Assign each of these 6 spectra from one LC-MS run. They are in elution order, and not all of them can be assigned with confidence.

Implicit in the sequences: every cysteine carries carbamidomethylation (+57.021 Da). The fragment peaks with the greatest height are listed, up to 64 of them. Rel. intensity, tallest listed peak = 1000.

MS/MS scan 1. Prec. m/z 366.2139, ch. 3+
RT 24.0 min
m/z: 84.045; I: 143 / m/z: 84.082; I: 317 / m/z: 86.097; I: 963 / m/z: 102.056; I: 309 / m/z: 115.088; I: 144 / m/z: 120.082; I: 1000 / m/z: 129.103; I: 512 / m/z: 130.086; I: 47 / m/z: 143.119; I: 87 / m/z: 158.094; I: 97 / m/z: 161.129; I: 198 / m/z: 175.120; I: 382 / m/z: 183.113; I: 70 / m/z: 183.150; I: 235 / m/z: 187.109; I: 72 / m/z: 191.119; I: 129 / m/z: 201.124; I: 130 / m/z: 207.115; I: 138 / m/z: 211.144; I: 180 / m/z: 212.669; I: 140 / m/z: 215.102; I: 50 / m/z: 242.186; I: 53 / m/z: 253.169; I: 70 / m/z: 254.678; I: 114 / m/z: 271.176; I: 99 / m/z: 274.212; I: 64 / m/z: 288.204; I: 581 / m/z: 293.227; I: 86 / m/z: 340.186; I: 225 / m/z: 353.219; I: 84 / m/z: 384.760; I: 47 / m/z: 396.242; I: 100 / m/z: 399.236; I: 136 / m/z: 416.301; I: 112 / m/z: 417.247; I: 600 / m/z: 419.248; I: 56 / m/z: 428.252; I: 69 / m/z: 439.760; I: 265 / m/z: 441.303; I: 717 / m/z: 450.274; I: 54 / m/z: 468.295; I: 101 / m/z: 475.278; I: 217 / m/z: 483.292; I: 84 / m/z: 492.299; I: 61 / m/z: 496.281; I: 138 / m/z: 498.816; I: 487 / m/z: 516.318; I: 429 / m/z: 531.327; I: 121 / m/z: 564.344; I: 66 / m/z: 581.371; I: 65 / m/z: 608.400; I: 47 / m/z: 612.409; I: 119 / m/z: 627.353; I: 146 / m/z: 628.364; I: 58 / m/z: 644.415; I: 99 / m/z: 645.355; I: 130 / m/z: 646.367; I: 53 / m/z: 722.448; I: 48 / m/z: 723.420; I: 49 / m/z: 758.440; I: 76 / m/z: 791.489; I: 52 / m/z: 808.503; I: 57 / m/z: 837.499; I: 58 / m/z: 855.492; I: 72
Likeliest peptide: FASFIDK[+14.0157]VR, 0.85
Backbone bonds with an ion: 7 of 8; Observed mass: 1095.620 Da; Order not shown by the fragments: K7-V8
Labelled peaks:
mz,ion
86.097,L/I immonium
120.082,F immonium
158.094,y1-NH3
175.120,y1
191.119,a2
396.242,y6^2+
416.301,y3
439.760,y7^2+
475.278,y8^2+
531.327,y4
644.415,y5
791.489,y6

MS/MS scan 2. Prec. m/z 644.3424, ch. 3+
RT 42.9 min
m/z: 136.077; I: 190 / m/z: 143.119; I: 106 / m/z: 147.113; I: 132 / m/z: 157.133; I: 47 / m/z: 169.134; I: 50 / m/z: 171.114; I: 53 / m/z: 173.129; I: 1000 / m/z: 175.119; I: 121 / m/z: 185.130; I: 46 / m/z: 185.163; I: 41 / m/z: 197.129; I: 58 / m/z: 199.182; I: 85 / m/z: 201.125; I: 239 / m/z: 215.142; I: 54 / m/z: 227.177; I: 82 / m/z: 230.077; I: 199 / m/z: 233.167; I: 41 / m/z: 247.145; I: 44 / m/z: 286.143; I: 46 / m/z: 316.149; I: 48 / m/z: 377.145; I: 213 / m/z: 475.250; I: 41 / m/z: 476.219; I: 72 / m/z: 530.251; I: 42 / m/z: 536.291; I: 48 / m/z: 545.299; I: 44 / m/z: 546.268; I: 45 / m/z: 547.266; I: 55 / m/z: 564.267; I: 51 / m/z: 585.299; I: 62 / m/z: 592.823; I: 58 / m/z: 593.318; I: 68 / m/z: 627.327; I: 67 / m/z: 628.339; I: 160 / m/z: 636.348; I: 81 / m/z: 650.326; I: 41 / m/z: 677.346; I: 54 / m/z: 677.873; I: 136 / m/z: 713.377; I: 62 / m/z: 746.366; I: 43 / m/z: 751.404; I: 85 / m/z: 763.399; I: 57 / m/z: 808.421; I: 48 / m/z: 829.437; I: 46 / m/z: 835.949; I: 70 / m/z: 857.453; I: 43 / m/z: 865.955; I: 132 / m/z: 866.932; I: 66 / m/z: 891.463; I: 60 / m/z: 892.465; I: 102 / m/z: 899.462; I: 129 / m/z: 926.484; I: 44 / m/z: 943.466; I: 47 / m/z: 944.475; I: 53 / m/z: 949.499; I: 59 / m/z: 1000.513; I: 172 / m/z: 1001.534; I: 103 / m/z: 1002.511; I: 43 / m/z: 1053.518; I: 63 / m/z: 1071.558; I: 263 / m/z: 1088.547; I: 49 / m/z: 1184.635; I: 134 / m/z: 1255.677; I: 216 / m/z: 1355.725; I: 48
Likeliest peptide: TVDNFVALATGEK[+14.0157]GFGYK, 0.45 / TVDNFVALATGE[+14.0157]KGFGYK, 0.15 / TVDNFVALATGEKGFGYK[+14.0157], 0.10
Observed mass: 1930.005 Da
Labelled peaks under the best match:
mz,ion
136.077,Y immonium
143.119,int(VA-CO)
147.113,y1
157.133,int(AL-CO)
171.114,int(VA)
173.129,a2
185.130,int(AL)
201.125,b2
230.077,int(DN)
247.145,int(FV)
286.143,y5^2+
316.149,b3
377.145,int(DNF)
592.823,y11^2+
628.339,y12^2+
677.873,y13^2+
751.404,y14^2+
808.421,y15^2+
865.955,y16^2+
899.462,y8
1000.513,y9
1053.518,y10-H2O
1071.558,y10
1184.635,y11
1255.677,y12

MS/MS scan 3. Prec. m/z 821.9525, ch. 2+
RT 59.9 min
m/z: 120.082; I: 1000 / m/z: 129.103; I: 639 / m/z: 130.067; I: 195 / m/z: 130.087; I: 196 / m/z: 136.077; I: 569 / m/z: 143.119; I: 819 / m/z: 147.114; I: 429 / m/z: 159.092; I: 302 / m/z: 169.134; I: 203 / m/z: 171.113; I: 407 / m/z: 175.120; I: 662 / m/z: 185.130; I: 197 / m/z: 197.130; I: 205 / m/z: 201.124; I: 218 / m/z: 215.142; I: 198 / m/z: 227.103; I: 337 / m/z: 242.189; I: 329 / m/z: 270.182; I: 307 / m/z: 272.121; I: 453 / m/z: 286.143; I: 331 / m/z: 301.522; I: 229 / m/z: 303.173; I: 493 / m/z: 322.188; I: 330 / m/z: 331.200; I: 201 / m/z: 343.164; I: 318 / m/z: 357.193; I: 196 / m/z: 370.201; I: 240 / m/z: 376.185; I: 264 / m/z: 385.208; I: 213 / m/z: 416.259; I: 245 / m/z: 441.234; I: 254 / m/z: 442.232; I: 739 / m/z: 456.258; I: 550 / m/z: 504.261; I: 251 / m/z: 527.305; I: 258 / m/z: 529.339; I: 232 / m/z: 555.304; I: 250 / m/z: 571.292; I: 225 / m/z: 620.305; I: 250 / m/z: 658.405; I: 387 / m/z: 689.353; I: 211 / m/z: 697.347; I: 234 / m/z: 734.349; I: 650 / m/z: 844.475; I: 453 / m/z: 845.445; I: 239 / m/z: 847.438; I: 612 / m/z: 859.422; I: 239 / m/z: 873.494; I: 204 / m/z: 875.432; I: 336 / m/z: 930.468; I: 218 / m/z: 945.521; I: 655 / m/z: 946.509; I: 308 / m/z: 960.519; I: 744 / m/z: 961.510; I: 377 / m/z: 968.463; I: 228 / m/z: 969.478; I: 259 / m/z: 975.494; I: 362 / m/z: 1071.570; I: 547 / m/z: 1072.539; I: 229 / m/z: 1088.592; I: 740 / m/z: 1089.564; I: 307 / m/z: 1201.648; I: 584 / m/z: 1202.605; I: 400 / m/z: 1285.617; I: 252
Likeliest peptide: VADK[+27.9949]IQLINNMLDK, 0.90
Backbone bonds with an ion: 9 of 13; Protein's organism: Homo sapiens; Observed mass: 1641.890 Da; Order not shown by the fragments: V1-A2, N10-D13
Labelled peaks:
mz,ion
129.103,y1-H2O
130.087,y1-NH3
143.119,a2
147.114,y1
171.113,b2
286.143,b3
343.164,int(ADK[+27.9949])
385.208,int(DK[+27.9949]I)
442.232,b4
555.304,b5
620.305,y5
734.349,y6
847.438,y7
960.519,y8
1071.570,y9-NH3
1088.592,y9
1201.648,y10

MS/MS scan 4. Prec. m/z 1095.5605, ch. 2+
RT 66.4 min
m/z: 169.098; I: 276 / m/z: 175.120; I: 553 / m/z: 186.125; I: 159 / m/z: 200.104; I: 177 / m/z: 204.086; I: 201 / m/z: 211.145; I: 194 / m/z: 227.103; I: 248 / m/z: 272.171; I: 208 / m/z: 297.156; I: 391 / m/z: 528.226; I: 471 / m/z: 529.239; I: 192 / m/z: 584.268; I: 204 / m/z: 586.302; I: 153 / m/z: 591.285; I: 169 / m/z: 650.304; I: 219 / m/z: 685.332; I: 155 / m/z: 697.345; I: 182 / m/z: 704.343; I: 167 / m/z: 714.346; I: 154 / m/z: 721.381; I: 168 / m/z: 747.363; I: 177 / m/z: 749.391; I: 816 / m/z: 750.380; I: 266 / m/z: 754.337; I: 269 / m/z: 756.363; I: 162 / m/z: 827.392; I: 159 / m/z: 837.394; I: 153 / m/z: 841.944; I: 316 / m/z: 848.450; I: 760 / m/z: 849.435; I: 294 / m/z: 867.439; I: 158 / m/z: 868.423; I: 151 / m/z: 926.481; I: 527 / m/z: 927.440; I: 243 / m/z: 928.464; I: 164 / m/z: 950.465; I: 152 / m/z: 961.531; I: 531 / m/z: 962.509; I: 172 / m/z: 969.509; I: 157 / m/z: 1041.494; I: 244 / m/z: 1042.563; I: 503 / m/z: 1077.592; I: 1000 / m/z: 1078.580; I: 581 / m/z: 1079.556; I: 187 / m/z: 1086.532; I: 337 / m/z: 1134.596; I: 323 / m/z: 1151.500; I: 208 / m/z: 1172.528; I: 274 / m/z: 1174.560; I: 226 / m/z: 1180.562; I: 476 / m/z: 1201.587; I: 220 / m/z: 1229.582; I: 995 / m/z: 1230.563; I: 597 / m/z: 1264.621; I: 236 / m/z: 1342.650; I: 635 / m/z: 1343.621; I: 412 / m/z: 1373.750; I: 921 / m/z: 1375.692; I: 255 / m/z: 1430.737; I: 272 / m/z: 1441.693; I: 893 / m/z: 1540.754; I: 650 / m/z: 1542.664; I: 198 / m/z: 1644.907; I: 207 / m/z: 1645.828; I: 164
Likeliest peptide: AGYTDK[+14.0157]VVIGMDVAASEFFR, 0.85
Backbone bonds with an ion: 12 of 19; Protein's organism: Homo sapiens; Observed mass: 2189.106 Da; Order not shown by the fragments: A1-D5, S16-F19
Labelled peaks:
mz,ion
175.120,y1
650.304,b6
685.332,y5
721.381,a7
749.391,b7
756.363,y6
827.392,y7
841.944,y15^2+
848.450,b8
926.481,y8
961.531,b9
1041.494,y9
1086.532,prec-H2O^2+
1172.528,y10
1229.582,y11
1264.621,b12
1342.650,y12
1441.693,y13
1540.754,y14

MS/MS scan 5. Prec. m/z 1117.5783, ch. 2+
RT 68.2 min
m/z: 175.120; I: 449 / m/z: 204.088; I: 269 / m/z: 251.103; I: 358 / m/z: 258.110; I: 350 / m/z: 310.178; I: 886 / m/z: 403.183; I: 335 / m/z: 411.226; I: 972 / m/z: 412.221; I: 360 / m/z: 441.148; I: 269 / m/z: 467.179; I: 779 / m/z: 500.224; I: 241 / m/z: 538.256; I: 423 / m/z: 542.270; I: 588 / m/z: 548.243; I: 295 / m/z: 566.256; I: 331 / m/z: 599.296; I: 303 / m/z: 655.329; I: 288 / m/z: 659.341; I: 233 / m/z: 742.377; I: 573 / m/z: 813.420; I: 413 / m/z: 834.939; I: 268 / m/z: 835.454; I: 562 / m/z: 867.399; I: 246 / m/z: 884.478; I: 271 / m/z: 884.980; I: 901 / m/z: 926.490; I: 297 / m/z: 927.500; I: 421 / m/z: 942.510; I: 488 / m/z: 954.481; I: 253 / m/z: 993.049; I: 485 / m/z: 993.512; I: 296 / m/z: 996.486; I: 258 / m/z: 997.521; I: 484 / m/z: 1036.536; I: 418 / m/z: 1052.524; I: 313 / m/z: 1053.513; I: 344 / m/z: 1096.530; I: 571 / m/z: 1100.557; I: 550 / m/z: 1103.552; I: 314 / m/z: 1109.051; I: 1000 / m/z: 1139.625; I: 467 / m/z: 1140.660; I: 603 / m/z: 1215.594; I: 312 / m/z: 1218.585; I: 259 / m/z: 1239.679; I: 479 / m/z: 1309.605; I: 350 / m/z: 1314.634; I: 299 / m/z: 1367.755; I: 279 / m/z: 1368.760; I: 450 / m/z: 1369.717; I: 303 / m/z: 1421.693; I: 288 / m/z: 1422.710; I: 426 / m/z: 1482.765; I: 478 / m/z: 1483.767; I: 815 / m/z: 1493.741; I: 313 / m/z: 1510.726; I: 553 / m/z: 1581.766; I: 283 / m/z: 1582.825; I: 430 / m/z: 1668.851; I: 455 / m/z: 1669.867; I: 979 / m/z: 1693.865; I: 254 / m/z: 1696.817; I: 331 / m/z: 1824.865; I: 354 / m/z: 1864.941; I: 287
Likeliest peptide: YSTDVSVDEVK[+14.0157]ALASLMTYK, 0.50 / YSTDVSVDE[+14.0157]VKALASLMTYK, 0.35
Observed mass: 2233.142 Da
Labelled peaks under the best match:
mz,ion
251.103,b2
310.178,y2
403.183,int(STDV)
411.226,y3
467.179,b4
542.270,y4
548.243,b5-H2O
566.256,b5
742.377,y6
813.420,y7
834.939,y15^2+
884.478,y16^2+
926.490,y8
954.481,b18-NH3^2+
997.521,y9
1109.051,prec-NH3^2+
1367.755,y12
1368.760,y12 iso1
1421.693,b13
1482.765,y13
1483.767,y13 iso1
1864.941,y17-H2O

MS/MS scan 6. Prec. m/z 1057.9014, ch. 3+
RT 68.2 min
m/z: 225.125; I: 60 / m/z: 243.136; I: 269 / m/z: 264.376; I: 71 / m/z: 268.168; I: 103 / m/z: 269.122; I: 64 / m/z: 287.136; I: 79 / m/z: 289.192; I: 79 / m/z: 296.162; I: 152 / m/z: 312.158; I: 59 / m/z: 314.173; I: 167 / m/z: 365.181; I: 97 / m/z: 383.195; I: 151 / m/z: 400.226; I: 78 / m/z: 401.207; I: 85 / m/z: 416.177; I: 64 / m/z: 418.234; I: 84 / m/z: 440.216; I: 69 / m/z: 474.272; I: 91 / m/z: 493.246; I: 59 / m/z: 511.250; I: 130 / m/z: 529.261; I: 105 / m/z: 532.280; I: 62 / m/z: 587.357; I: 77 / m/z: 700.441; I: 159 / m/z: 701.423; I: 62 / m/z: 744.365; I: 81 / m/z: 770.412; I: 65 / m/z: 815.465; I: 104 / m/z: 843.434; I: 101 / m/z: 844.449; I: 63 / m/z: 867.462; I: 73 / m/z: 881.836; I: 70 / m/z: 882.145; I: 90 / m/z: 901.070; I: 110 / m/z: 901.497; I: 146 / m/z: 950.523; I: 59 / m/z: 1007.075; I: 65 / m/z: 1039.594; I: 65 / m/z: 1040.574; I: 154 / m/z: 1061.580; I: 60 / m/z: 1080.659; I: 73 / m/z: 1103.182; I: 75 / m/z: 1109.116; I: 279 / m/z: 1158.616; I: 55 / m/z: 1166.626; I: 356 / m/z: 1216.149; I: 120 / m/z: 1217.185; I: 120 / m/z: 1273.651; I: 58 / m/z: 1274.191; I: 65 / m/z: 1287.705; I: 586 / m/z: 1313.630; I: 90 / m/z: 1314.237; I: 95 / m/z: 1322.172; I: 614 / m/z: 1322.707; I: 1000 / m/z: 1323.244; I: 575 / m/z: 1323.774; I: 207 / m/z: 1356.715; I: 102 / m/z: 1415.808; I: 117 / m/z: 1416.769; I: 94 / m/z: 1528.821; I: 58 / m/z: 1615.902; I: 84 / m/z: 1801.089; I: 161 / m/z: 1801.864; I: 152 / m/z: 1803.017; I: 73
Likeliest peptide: ELASQPDVDGFLVGGASLKPEFVDIINAK[+14.0157]Q, 0.85
Backbone bonds with an ion: 18 of 29; Protein's organism: Homo sapiens; Observed mass: 3170.682 Da; Order not shown by the fragments: E1-L2, P6-D7, G10-F11, V13-A16, S17-L18, P20-E21, F22-V23, N27-A28, K29-Q30
Labelled peaks:
mz,ion
225.125,b2-H2O
243.136,b2
287.136,int(ASQ)
289.192,y2
296.162,b3-H2O
312.158,int(PDV)
314.173,b3
383.195,b4-H2O
401.207,b4
440.216,int(QPDV)
474.272,y4
511.250,b5-H2O
529.261,b5
587.357,y5
700.441,y6
815.465,y7
950.523,y18^2+
1007.075,y19^2+
1061.580,y9
1109.116,y21^2+
1166.626,y22^2+
1216.149,y23^2+
1287.705,y11
1415.808,y12
1615.902,y14

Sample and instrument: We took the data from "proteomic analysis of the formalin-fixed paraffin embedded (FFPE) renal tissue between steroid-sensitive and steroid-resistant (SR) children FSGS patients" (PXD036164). The biological source of the sample is Homo sapiens. Digestion of the proteins employed trypsin. Instrument: Q Exactive HF, HCD.